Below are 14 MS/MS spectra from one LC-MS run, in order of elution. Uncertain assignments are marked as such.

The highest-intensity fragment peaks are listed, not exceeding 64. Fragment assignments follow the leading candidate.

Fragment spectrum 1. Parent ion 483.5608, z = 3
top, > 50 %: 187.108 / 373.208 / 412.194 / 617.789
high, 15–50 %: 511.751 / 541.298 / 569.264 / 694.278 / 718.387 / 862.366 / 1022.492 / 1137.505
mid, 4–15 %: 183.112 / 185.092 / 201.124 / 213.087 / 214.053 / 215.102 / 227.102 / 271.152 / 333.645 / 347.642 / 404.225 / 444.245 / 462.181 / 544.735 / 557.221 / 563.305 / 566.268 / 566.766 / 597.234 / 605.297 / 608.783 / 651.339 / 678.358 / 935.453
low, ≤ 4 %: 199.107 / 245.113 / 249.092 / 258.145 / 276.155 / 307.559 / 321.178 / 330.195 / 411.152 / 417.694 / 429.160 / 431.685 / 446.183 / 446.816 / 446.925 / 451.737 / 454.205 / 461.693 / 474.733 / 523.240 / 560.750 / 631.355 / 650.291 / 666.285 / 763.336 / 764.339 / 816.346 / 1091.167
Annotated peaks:
y2 +EK: 276.155
y3 +P: 373.208
y3^2+: 187.108
y4 +A: 444.245
y5 +P: 541.298
y5^2+: 271.152
y6 +H: 678.358
y8 +Q[Deamidated]Q: 935.453
y9 +S: 1022.492
y9^2+: 511.751
y10 +D: 1137.505
y10^2+: 569.264
y11^2+ +P: 617.789
y11^3+: 412.194
b2 +DV: 215.102
y2-18: 258.145
y10-17^2+: 560.750
y11-18^2+: 608.783
b8-17^2+: 446.183
internal-PD-28: 185.092
internal-PE-28: 199.107
internal-PD: 213.087
internal-PE: 227.102
internal-PDSQ[Deamidated]: 429.160
internal-PDSQ[Deamidated]Q: 557.221
internal-PDSQ[Deamidated]QH: 694.278
Possible identities: {"DVPDSQ[Deamidated]QHPAPEK": "65%", "DVPDSQQ[Deamidated]HPAPEK": "35%"}

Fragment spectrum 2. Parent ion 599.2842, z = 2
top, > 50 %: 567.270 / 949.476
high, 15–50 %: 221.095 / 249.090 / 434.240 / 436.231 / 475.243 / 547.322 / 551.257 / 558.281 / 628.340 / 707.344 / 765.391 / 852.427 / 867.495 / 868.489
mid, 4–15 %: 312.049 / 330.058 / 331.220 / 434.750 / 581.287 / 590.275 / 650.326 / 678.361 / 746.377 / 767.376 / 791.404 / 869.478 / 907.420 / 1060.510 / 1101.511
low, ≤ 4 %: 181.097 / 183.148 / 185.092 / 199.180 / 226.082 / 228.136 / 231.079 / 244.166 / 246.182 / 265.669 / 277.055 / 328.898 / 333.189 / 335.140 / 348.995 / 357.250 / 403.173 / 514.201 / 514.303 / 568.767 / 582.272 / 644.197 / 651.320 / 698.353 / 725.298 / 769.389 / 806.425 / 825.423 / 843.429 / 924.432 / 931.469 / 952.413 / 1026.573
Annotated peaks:
y3 +TGR: 333.189
y4 +T: 434.240
y5 +L: 547.322
y6 +M: 678.361
y7 +S: 765.391
y8 +S: 852.427
y9 +P: 949.476
y9^2+: 475.243
b2 +M[Oxidation]T: 249.090
y9-18: 931.469
b2-64: 185.092
b2-18: 231.079
a2: 221.095
prec-18^2+: 590.275
Possible identities: {"M[Oxidation]TPSSMLTTGR": "99%"}
Bond coverage: 7 of 10

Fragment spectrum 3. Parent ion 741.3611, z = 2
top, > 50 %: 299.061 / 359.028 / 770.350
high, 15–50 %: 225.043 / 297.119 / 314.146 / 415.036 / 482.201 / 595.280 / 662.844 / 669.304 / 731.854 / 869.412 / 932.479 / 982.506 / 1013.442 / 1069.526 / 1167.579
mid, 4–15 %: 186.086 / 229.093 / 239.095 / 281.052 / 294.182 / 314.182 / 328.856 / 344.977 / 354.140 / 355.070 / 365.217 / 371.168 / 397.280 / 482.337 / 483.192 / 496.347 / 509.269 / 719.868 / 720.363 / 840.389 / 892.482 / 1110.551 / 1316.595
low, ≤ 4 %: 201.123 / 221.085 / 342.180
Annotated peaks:
y2 +FK: 294.182
y3 +A: 365.217
y5 +SG: 509.269
y6 +C[Carbamidomethyl]: 669.304
y7 +T: 770.350
y8 +V: 869.412
y9 +L: 982.506
y10 +Q: 1110.551
y11 +G: 1167.579
b2 +QG: 186.086
b3 +Q: 314.146
b4 +G: 371.168
b3-17: 297.119
b4-17: 354.140
b5-17: 482.201
b6-17: 595.280
b13-18: 1316.595
prec-18^2+: 731.854
internal-VT: 201.123
Possible identities: {"QGQGQLVTC[Carbamidomethyl]SGAFK selected as M+1": "90%"}
Bond coverage: 10 of 13

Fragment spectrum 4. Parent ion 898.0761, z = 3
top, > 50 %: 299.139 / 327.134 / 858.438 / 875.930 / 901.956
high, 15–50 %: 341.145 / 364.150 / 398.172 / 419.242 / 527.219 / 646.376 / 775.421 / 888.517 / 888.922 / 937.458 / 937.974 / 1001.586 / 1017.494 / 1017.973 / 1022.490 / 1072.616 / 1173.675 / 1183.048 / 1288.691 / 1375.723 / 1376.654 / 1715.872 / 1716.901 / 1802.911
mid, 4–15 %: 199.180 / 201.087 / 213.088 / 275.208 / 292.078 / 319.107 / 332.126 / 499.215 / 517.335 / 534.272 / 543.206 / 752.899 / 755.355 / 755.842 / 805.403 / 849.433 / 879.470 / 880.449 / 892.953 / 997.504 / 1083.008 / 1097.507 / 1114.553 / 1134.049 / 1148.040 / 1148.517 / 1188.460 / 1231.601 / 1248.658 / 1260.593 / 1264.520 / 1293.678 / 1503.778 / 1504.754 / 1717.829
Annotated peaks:
y2 +KK: 275.208
y4 +EL: 517.335
y5 +E: 646.376
y6 +E: 775.421
y8 +LL: 1001.586
y9 +A: 1072.616
y10 +T: 1173.675
y11 +D: 1288.691
y12 +S: 1375.723
y13 +Q: 1503.778
y15 +PD: 1715.872
y15^2+: 858.438
y16 +S: 1802.911
y16^2+: 901.956
y18^2+ +C[Carbamidomethyl]A: 1017.494
y19^2+ +M: 1083.008
y21^2+ +AE: 1183.048
b2 +YY: 327.134
b3 +A: 398.172
b4 +E: 527.219
y15-18^2+: 849.433
y16-18^2+: 892.953
a2: 299.139
a4: 499.215
internal-AE: 201.087
internal-PD: 213.088
internal-MC[Carbamidomethyl]: 292.078
internal-C[Carbamidomethyl]AS: 319.107
internal-AEM: 332.126
internal-PDQ: 341.145
internal-YAE: 364.150
internal-PDQSD: 543.206
Possible identities: {"YYAEMC[Carbamidomethyl]ASPDQSDTALLEEELKK selected as M+1": "90%"}
Bond coverage: 16 of 22

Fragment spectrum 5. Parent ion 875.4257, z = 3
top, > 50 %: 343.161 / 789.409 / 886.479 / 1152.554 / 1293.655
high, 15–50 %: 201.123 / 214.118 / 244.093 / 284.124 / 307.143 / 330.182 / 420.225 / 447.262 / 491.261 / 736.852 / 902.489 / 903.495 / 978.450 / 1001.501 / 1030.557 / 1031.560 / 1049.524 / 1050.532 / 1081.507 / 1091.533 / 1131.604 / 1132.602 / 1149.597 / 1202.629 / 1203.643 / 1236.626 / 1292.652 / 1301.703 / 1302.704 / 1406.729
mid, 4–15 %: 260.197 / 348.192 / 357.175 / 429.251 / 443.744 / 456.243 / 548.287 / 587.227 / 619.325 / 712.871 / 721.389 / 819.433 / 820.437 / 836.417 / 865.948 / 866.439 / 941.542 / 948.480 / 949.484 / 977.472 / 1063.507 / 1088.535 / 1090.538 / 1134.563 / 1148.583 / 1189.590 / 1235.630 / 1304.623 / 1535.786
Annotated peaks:
y2 +C[Carbamidomethyl]K: 307.143
y3 +I: 420.225
y4 +Q: 548.287
y7 +PLQ: 886.479
y7^2+: 443.744
y8 +D: 1001.501
y9 +S: 1088.535
y10 +T: 1189.590
y11 +D: 1304.623
y13^2+ +PA: 736.852
b6: 721.389
b7 +N[Deamidated]: 836.417
b10 +TSG: 1081.507
b11 +A: 1152.554
b10-18: 1063.507
b11-18: 1134.563
a2: 201.123
internal-PAD: 284.124
internal-PADTSD: 587.227
Possible identities: {"DIIEHLN[Deamidated]TSGAPADTSDPLQQIC[Carbamidomethyl]K": "99%"}
Bond coverage: 12 of 23

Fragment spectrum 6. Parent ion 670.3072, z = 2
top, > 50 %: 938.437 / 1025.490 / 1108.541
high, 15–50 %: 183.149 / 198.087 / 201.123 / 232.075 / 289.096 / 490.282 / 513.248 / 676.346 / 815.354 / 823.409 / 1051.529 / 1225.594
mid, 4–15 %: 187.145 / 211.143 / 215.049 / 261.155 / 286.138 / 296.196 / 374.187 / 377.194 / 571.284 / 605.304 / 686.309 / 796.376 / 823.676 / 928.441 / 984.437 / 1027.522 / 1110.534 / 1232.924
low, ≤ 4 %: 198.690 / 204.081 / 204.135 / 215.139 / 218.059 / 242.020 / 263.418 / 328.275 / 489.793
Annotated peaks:
y3 +MAR: 377.194
y4 +L: 490.282
y5 +D: 605.304
y6 +A: 676.346
y7 +F: 823.409
y8 +N[Deamidated]: 938.437
y9 +L: 1051.529
y10 +G: 1108.541
b2 +AC[Carbamidomethyl]: 232.075
b3 +G: 289.096
a2: 204.081
internal-C[Carbamidomethyl]G: 218.059
internal-GLN[Deamidated]: 286.138
Possible identities: {"AC[Carbamidomethyl]GLN[Deamidated]FADLMAR": "99%"}
Bond coverage: 8 of 11

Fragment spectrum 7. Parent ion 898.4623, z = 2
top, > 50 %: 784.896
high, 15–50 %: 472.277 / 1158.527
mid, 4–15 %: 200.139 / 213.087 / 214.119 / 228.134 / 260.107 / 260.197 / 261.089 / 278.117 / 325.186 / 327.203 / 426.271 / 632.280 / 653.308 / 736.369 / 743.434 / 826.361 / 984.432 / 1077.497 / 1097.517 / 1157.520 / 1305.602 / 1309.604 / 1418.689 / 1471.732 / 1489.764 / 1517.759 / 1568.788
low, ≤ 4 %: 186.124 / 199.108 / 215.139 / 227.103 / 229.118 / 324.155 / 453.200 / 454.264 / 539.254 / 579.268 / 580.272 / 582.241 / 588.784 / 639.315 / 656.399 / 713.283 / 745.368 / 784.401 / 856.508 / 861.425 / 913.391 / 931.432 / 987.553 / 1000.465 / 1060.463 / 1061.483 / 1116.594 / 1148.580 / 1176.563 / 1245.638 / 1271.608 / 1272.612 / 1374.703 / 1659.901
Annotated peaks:
y2 +IK: 260.197
y4 +PD: 472.277
y6 +AL: 656.399
y7 +S: 743.434
y8 +I: 856.508
y9 +M: 987.553
y10 +Q[Deamidated]: 1116.594
y11 +E: 1245.638
y13 +PE: 1471.732
y13^2+: 736.369
y14 +P: 1568.788
y14^2+: 784.896
b2 +NL: 228.134
b3 +P: 325.186
y4-18: 454.264
a2: 200.139
internal-PE-28: 199.108
internal-PD: 213.087
internal-PE: 227.103
internal-DI: 229.118
internal-Q[Deamidated]M: 261.089
internal-PPE: 324.155
internal-PPEE: 453.200
internal-PPEEQ[Deamidated]: 582.241
internal-PPEEQ[Deamidated]M: 713.283
Possible identities: {"NLPPEEQ[Deamidated]MISALPDIK": "99%"}
Bond coverage: 10 of 15

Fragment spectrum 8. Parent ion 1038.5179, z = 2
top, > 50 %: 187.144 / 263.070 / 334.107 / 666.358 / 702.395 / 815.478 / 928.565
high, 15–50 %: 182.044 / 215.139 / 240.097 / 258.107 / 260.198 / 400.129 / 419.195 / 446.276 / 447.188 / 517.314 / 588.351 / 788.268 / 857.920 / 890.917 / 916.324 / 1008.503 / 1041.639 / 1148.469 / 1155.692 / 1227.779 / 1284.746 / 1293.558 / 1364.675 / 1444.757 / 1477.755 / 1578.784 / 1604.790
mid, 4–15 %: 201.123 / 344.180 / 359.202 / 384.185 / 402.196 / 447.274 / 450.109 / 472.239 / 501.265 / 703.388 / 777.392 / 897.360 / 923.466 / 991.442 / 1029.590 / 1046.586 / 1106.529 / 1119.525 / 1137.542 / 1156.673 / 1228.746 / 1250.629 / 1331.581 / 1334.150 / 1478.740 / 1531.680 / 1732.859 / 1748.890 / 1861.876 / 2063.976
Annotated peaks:
y2 +LK: 260.198
y3 +W: 446.276
y4 +A: 517.314
y5 +A: 588.351
y6 +N: 702.395
y7 +L: 815.478
y8 +L: 928.565
y9 +I: 1041.639
y10 +N: 1155.692
y11 +E: 1284.746
y12 +C[Carbamidomethyl]: 1444.757
y13 +C[Carbamidomethyl]: 1604.790
y14 +Q: 1732.859
y15 +Q[Deamidated]: 1861.876
b2 +TI: 215.139
b3 +Q[Deamidated]: 344.180
b4 +Q: 472.239
b9: 1148.469
y14-18^2+: 857.920
a2: 187.144
internal-Q[Deamidated]Q: 258.107
internal-C[Carbamidomethyl]C[Carbamidomethyl]E: 450.109
Possible identities: {"TIQ[Deamidated]QC[Carbamidomethyl]C[Carbamidomethyl]ENILLNAAWLK": "99%"}
Bond coverage: 14 of 16

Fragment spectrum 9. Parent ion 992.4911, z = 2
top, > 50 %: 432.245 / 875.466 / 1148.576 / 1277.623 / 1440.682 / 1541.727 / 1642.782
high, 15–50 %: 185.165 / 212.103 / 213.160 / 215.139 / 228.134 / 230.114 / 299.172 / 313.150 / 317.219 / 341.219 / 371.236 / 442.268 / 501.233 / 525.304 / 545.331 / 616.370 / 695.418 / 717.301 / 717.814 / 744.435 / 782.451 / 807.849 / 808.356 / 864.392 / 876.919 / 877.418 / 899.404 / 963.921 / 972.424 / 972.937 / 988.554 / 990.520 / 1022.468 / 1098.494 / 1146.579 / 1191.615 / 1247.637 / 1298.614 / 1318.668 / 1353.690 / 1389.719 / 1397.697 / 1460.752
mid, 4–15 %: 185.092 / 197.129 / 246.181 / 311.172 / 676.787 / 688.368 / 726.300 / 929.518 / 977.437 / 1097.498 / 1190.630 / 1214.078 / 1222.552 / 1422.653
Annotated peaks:
y2 +VK: 246.181
y3 +A: 317.219
y4 +D: 432.245
y5 +I: 545.331
y6 +A: 616.370
y7 +Q: 744.435
y8 +M: 875.466
y9 +L: 988.554
y10 +C[Carbamidomethyl]: 1148.576
y11 +E: 1277.623
y12 +Y: 1440.682
y13 +T: 1541.727
y14 +T: 1642.782
b2 +LV: 213.160
b3 +Q: 341.219
b4 +T: 442.268
y15-18^2+: 876.919
y15-17^2+: 877.418
b5-18: 525.304
b6-18: 688.368
b8-18: 977.437
b10-17: 1222.552
a2: 185.165
internal-QT-18: 212.103
internal-VQ: 228.134
internal-QT: 230.114
Possible identities: {"LVQTTYEC[Carbamidomethyl]LMQAIDAVK selected as M+1": "90%"}
Bond coverage: 14 of 16

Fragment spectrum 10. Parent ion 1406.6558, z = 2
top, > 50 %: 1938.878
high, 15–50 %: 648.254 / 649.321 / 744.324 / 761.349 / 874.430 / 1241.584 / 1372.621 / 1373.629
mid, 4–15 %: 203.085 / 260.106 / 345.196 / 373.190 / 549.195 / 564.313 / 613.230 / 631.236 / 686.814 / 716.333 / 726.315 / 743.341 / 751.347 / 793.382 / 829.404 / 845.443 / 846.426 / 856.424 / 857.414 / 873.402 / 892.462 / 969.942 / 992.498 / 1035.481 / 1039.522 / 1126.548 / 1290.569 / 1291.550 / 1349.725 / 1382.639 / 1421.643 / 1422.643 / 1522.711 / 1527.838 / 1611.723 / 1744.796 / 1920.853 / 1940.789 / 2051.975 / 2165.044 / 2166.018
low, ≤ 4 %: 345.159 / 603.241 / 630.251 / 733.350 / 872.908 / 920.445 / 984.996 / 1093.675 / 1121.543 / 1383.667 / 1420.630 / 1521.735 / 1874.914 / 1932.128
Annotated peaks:
y5: 649.321
y7 +PV: 845.443
y8 +F: 992.498
y9 +E: 1121.543
y11 +FN: 1382.639
y14 +GGD: 1611.723
y17 +PTE: 1938.878
y17^2+: 969.942
y18 +I: 2051.975
y19 +L: 2165.044
b5: 549.195
b6 +V: 648.254
b7 +L: 761.349
b8 +I: 874.430
y17-18: 1920.853
b6-18: 630.251
b6-17: 631.236
b7-18: 743.341
b7-17: 744.324
b8-18: 856.424
b8-17: 857.414
b12-17: 1241.584
a7: 733.350
internal-MNV: 345.159
Possible identities: {"SSEMNVLIPTEGGDFNEFPVPEQ[Deamidated]FK": "90%"}
Bond coverage: 10 of 24

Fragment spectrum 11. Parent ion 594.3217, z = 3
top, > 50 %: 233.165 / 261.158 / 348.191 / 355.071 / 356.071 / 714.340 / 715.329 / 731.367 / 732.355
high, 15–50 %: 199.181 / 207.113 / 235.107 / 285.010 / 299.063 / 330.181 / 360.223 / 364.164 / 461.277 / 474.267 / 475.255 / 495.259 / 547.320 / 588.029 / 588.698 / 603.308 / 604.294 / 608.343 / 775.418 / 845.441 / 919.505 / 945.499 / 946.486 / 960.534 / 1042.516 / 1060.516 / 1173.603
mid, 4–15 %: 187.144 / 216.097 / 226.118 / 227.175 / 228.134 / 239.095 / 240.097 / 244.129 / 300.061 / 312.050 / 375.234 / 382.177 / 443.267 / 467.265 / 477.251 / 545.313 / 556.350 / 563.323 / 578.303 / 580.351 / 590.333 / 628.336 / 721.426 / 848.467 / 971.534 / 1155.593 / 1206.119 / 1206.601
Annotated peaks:
y3 +VNK: 360.223
y4 +N[Deamidated]: 475.255
y5 +E: 604.294
y6 +Q: 732.355
y7 +L: 845.441
y8 +T: 946.486
y9 +N: 1060.516
y10 +L: 1173.603
b2 +IF: 261.158
b3 +S: 348.191
b4 +F: 495.259
b5 +L: 608.343
b6 +L: 721.426
y2-17: 244.129
y6-18: 714.340
y6-17: 715.329
y9-18: 1042.516
y10-18: 1155.593
y10-18^2+: 578.303
b3-18: 330.181
b4-18: 477.251
b5-18: 590.333
b8-17: 919.505
a2: 233.165
a4: 467.265
a5: 580.351
internal-LL-28: 199.181
internal-FS-28: 207.113
internal-NT: 216.097
internal-LL: 227.175
internal-LN: 228.134
internal-FS: 235.107
internal-FSF-18: 364.164
internal-FSF: 382.177
internal-SFLL: 461.277
Possible identities: {"IFSFLLNTLQEN[Deamidated]VNK": "75%", "IFSFLLNTLQ[Deamidated]ENVNK": "15%", "IFSFLLN[Deamidated]TLQENVNK": "5%"}

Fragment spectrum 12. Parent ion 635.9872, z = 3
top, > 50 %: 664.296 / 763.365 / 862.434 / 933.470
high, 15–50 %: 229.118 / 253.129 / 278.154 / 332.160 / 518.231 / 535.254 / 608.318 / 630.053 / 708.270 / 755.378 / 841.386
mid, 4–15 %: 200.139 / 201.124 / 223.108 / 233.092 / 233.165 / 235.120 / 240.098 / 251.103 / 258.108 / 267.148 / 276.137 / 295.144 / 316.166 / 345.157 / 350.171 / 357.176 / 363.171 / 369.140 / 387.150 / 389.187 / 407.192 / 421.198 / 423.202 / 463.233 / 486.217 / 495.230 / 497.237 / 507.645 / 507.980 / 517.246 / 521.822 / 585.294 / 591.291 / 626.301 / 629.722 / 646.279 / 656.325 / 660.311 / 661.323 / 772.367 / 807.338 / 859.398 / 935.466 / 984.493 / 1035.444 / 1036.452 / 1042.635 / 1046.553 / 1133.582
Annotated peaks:
y2 +MK: 278.154
y3 +E: 407.192
y4 +Q: 535.254
y5 +E: 664.296
y6 +V: 763.365
y7 +V: 862.434
y8 +A: 933.470
y9 +L: 1046.553
y10 +S: 1133.582
b2 +YS: 251.103
b3 +V: 350.171
b4 +F: 497.237
b6 +FQ: 772.367
b7 +S: 859.398
y3-18: 389.187
y4-18: 517.246
y4-17: 518.231
y5-18: 646.279
y7-17^2+: 423.202
b2-18: 233.092
b3-18: 332.160
b5-18: 626.301
b7-18: 841.386
a2: 223.108
internal-SL: 201.124
internal-VE: 229.118
internal-EQ-18: 240.098
internal-EQ: 258.108
internal-FF-28: 267.148
internal-FF: 295.144
internal-VEQ: 357.176
internal-EQE-18: 369.140
internal-EQE: 387.150
internal-VEQE: 486.217
Possible identities: {"YSVFFQSLAVVEQEMK selected as M+1": "90%"}
Bond coverage: 12 of 15
Further peaks fit a co-eluting peptide: M[Oxidation]ASC[Carbamidomethyl]LEVLDLFLNQPH, charge 3, m/z 634.98; its peaks: y2 253.129, y4 495.230, y5 608.318, b6 708.270, y6 755.378, b7 807.338, b9 1035.444

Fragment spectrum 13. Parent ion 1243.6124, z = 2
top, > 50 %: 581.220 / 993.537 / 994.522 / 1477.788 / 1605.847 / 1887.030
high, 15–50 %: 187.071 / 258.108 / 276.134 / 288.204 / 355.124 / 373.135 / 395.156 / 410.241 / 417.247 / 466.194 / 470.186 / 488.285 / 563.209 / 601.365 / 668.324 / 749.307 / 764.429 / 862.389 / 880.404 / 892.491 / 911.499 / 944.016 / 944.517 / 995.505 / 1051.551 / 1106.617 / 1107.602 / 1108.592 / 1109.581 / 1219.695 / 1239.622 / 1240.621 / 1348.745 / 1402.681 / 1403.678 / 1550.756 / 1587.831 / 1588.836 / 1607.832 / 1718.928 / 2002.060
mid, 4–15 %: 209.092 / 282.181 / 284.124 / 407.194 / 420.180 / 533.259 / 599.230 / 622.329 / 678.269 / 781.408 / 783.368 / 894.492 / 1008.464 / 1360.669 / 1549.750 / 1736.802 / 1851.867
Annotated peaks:
y2 +LR: 288.204
y3 +E: 417.247
y4 +A: 488.285
y5 +L: 601.365
y6 +Y: 764.429
y7 +Q: 892.491
y8 +T: 993.537
y9 +I: 1106.617
y10 +L: 1219.695
y11 +E: 1348.745
y12 +E: 1477.788
y13 +Q: 1605.847
y14 +I: 1718.928
y16 +PA: 1887.030
y16^2+: 944.016
y17 +D: 2002.060
b3 +EPG: 284.124
b6 +EAD: 599.230
b9 +PAI: 880.404
b10 +Q: 1008.464
y13-18: 1587.831
y13-17: 1588.836
b2-18: 209.092
b4-18: 395.156
b5-18: 466.194
b6-18: 581.220
b7-18: 678.269
b8-18: 749.307
b9-18: 862.389
internal-GE: 187.071
internal-QE: 258.108
internal-PAI: 282.181
internal-GEAD: 373.135
internal-PAIQ: 410.241
internal-PGEAD: 470.186
internal-PAIQEE: 668.324
y16^2+ 13C: 944.517
Possible identities: {"EPGEADPAIQEELITQYLAELR selected as M+1": "90%"}
Bond coverage: 16 of 21

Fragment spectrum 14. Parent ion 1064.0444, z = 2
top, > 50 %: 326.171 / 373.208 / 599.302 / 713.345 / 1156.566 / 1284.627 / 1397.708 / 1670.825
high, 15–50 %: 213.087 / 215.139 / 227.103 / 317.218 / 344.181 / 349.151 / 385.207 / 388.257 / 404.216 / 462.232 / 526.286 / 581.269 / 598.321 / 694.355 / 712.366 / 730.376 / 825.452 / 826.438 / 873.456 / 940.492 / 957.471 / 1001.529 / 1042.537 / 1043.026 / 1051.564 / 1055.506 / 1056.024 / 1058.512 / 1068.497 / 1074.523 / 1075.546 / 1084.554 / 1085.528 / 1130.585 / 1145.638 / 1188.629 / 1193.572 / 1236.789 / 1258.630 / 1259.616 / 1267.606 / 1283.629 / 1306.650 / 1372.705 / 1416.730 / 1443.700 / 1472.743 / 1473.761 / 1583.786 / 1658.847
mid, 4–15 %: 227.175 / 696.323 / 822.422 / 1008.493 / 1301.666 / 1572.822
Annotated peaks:
y3 +PEK: 373.208
y5 +PQ[Deamidated]: 599.302
y6 +N: 713.345
y7 +L: 826.438
y8 +M: 957.471
y9 +Q: 1085.528
y10 +A: 1156.566
y11 +Q: 1284.627
y12 +L: 1397.708
y13 +W: 1583.786
y14 +S: 1670.825
b3 +ETL: 344.181
b6 +ISW: 730.376
b11: 1301.666
y6-17: 696.323
y9-17: 1068.497
y11-17: 1267.606
y16-17^2+: 940.492
b2-18: 213.087
b3-18: 326.171
b5-18: 526.286
b6-18: 712.366
b7-18: 825.452
internal-TL: 215.139
internal-PQ[Deamidated]: 227.103
internal-LI: 227.175
Possible identities: {"ETLISWLQAQMLNPQ[Deamidated]PEK": "95%"}
Bond coverage: 12 of 17

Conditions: The sample was taken from Homo sapiens. Sample details: run type: fraction series; material: cell lysate tryptic digest; method: 2D SCX-RP UHPLC-MS/MS, long gradients; fraction: SCX 20 mM salt step. Proteolysis: trypsin. These are HCD spectra.